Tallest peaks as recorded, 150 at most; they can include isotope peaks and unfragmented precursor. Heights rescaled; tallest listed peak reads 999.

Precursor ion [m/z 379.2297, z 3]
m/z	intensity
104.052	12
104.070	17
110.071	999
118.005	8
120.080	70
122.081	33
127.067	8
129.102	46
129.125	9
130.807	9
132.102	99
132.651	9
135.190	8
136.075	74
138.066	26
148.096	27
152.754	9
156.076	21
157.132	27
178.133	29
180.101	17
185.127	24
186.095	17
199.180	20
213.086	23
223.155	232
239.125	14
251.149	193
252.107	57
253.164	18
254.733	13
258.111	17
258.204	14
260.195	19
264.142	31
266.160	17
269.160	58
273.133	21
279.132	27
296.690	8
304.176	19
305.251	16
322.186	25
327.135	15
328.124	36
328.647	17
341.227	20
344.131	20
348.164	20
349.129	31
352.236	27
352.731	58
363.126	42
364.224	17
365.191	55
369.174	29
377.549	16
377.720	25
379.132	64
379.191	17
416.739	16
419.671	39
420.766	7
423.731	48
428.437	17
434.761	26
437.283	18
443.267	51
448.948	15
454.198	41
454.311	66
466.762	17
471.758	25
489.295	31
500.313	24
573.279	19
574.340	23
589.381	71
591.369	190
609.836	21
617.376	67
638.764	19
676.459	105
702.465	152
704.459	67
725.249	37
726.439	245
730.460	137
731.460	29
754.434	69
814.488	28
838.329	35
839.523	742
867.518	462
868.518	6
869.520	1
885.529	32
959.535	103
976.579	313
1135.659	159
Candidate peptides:
#1 HLALRLYHI | 99%
Modified residues: none | Elemental formula: C54H86N16O11 | Monoisotopic mass: 1134.6662 Da | Precursor mass error: +0.9 ppm | Intensity explained: 55% | Cleavages seen: 6 of 8 | From protein: N-acetyllactosaminide beta-1,3-N-acetylglucosaminyltransferase 2 (B3GNT2, Q9NY97) | Position in protein: 314-322 | Measured neutral mass: 1134.667 Da | Order not shown by the fragments: H1-L2, L4-R5
Peak labels: 110.07 is imm(H) | 132.10 is y1 | 136.08 is imm(Y) | 157.13 is internal-LA-CO | 185.13 is internal-LA | 223.16 is a2 | 251.15 is b2 | 269.16 is y2 | 304.18 is b3-H2O | 322.19 is b3 | 341.23 is internal-ALR | 352.73 is b6²⁺ | 443.27 is y7²⁺ | 454.31 is internal-LALR | 574.34 is b5-NH3 | 591.37 is b5 | 676.46 is a6 | 704.46 is b6 | 814.49 is y6 | 839.52 is a7 | 867.52 is b7 | 868.52 is b7 iso1 | 869.52 is b7 iso2 | 885.53 is y7

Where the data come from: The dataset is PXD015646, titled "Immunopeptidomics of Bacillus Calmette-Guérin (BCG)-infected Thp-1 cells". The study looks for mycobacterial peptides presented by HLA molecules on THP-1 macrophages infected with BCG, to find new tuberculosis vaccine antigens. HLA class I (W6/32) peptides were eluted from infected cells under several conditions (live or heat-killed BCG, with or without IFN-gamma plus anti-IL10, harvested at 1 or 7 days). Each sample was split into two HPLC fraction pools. Sample details: organism: Homo sapiens infected with Mycobacterium bovis BCG; strain: THP-1; material: macrophage-like cells (PMA-differentiated); treatment: infection with BCG-GFP; extract: HLA class I-bound peptides (W6/32 immunoprecipitation); fraction: pooled odd HPLC fractions. The peptides went into the measurement without being digested by a protease. Run on Orbitrap Fusion Lumos.